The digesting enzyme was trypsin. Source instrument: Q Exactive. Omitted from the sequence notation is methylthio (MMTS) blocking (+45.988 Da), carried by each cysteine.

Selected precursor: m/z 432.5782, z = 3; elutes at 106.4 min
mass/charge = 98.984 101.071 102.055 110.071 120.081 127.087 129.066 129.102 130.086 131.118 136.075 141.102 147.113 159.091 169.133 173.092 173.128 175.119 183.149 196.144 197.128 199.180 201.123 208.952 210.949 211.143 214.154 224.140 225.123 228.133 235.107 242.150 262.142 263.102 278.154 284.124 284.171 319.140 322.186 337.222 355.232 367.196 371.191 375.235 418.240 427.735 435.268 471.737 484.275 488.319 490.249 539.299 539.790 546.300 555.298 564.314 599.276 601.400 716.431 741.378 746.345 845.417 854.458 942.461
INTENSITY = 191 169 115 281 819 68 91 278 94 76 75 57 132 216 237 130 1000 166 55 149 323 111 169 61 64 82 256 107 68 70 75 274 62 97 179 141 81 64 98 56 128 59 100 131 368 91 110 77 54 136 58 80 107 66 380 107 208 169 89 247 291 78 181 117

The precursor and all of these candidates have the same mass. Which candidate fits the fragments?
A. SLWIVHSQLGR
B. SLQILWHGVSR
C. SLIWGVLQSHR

B.

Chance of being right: 99%
Identified fragments:
| m/z | ion |
|---|---|
| 173.128 | a2 |
| 555.298 | y5 |
| 418.240 | y4 |
| 110.071 | Imm-H |
| 741.378 | y6 |
| 159.091 | Imm-W |
| 854.458 | y7 |
| 278.154 | y5++ |
| 101.071 | Imm-Q |
| 201.123 | b2 |
| 175.119 | y1 |
| 539.790 | y9-NH3++ |
| 371.191 | y6++ |
| 427.735 | y7++ |
| 539.299 | y9-H2O++ |
| 484.275 | y8++ |
Probably mixed in: IQLPVFGEEHK/3 at m/z 432.90, with y1 147.113, b2 242.150, y2 284.171, b3 355.232, y5 599.276, y6 746.345, y7 845.417, y8 942.461